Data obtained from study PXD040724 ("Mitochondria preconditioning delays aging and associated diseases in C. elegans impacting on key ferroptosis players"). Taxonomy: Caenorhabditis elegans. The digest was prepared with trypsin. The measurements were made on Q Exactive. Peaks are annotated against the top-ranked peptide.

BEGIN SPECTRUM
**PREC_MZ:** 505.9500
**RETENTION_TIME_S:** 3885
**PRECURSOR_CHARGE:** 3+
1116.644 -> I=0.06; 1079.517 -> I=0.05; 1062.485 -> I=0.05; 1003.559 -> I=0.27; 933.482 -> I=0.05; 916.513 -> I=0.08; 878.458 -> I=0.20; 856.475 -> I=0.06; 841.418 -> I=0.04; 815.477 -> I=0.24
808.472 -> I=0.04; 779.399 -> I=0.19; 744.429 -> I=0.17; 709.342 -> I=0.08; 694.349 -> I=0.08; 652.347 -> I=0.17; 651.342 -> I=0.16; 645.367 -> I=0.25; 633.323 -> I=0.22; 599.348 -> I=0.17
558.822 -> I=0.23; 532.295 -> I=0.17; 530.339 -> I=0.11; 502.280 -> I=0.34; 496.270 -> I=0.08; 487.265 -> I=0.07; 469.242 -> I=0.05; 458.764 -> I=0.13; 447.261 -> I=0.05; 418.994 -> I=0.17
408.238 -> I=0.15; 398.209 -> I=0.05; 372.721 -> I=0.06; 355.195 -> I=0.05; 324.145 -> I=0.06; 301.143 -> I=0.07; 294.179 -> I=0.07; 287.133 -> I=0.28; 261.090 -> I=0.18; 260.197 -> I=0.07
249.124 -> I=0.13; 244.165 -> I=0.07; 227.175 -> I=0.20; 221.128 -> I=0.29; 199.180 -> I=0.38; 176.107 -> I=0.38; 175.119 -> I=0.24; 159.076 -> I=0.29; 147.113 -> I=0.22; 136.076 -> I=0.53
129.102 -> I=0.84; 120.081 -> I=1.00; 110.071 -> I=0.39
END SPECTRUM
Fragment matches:
175.119	y1 +R
530.339	y4 +NKL
645.367	y5 +D
744.429	y6 +V
372.721	y6 2+
815.477	y7 +A
408.238	y7 2+
916.513	y8 +T
458.764	y8 2+
1003.559	y9 +S
502.280	y9 2+
1116.644	y10 +L
558.822	y10 2+
159.076	b2 +TG
287.133	b3 +Q
496.270	b5-NH3
ID: TGQLLSTAVDNKLR
Estimated probability: 90%
Alternative assignments: none
Molecular formula: C64H114N20O22
Precursor mass error: -8.9 ppm
Intensity explained: 30%
Protein: Small ribosomal subunit protein uS13 (rps-18, O18240)
Observed mass: 1514.828 Da